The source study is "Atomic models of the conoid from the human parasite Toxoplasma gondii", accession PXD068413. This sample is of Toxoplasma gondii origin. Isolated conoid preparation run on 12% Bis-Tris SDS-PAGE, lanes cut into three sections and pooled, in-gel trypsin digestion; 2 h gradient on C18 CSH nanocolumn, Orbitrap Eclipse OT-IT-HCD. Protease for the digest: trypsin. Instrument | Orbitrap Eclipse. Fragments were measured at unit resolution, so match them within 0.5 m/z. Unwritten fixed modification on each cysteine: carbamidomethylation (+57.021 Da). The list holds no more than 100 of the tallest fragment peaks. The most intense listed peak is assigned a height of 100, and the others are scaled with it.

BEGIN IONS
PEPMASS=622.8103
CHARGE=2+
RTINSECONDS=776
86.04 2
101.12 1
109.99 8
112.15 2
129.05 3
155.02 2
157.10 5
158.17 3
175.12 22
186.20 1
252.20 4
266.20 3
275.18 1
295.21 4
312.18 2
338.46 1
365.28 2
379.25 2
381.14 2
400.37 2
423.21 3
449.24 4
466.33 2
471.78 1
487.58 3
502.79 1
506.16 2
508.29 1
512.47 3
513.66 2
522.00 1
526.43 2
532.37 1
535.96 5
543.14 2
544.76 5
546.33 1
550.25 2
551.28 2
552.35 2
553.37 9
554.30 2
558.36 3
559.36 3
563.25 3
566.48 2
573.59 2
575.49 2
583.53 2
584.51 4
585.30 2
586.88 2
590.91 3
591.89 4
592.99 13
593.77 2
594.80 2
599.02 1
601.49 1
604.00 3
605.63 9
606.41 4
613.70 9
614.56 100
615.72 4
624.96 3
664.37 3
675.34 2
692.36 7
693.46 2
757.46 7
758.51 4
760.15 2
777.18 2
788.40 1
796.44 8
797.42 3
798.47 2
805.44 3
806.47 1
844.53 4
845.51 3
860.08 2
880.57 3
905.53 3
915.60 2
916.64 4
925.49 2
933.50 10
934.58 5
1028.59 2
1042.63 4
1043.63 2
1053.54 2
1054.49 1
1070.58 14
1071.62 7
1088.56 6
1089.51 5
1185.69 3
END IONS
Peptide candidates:
1. RYENELQHR, 99%
Modifications: none | Elemental formula: C52H81N19O17 | Mass error: +0.2 ppm | Share of listed intensity explained: 34% | Cleavages seen: 8 of 8 | Observed mass: 1243.606 Da | Order not shown by the fragments: none
Fragment ions:
immonium H 109.99
y(1)-H2O 157.10
y(1) 175.12
y(2)-NH3 295.21
y(2) 312.18
y(3)-NH3 423.21
b(3) 449.24
y(8) 2+ 544.76
y(4) 553.37
y(4) isotope 554.30
b(4) 563.25
prec-H2O 2+ 613.70
b(5)-NH3 675.34
b(5) 692.36
b(5) isotope 693.46
y(6) 796.44
y(6) isotope 797.42
b(6) 805.44
b(6) isotope 806.47
a(7) 905.53
y(7) 925.49
b(7) 933.50
b(7) isotope 934.58
b(8) 1070.58
y(8) 1088.56
y(8) isotope 1089.51